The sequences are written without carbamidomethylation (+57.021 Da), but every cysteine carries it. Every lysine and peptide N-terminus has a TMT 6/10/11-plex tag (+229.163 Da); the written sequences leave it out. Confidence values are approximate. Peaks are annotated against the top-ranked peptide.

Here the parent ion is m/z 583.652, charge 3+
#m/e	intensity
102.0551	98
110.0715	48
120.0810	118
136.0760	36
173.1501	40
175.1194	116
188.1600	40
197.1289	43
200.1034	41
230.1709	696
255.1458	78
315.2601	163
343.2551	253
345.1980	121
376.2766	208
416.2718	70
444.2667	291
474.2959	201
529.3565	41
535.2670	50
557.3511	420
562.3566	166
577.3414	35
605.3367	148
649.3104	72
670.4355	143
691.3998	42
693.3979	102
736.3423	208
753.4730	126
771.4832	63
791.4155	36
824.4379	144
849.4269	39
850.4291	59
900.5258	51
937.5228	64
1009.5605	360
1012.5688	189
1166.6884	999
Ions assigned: 102.0551 [immonium E]; 175.1194 [y1]; 230.1709 [intact tag]; 345.1980 [b1]; 416.2718 [a2]; 444.2667 [b2]; 529.3565 [a3]; 535.2670 [y4]; 557.3511 [b3]; 649.3104 [y5]; 670.4355 [b4]; 736.3423 [y6]; 753.4730 [b5-H2O]; 771.4832 [b5]; 849.4269 [y7]; 900.5258 [b6]
Peptide: DVLLTELSNCTVR, 0.99
Formula: C71[13C]4H130N19[15N]O25S | Bond coverage: 10 of 12 | Protein: Tubulin-specific chaperone C (TBCC, Q15814) | Protein positions: 205-217 | Species: Homo sapiens | Neutral mass: 1747.934 Da

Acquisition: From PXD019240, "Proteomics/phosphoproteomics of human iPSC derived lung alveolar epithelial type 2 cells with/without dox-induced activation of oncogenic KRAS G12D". Sample species: Homo sapiens. Protease used: trypsin. The measurements were made on Q Exactive HF-X. The software merged each recognised isotope cluster into one peak at charge 1.